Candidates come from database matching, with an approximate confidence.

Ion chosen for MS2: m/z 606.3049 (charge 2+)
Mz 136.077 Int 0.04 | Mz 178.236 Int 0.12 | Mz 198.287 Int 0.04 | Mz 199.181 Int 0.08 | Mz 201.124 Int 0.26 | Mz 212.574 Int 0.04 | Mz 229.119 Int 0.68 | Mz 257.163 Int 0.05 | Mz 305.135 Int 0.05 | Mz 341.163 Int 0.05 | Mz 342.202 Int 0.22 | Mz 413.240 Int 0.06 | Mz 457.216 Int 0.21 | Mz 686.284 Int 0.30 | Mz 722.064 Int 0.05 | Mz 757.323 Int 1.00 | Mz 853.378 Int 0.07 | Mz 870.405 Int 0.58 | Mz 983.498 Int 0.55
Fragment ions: 201.124 (a2) | 229.119 (b2) | 342.202 (b3) | 757.323 (y7) | 853.378 (y8-17) | 870.405 (y8) | 983.498 (y9)
Top hit: LDLISEDGGHR
Confidence in the match: 0.90
Could also be: none close
Modified residues: none; Mass error: +0.9 ppm; Cleavages seen: 3 of 10; Measured neutral mass: 1210.595 Da; Residues whose order the peaks leave open: L1-D2, S5-R11

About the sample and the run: The study's record names Spodoptera frugiperda and Trichoplusia ni. The sample: strain: High Five; material: cells; extract: tryptic peptides, high pH reversed-phase prefractionated; method: MaxQuant Andromeda peak list, HCD FTMS. Proteolytic enzyme: trypsin. These are deconvoluted peaks, so an ion of higher charge, the precursor included, can appear at its 1+ m/z.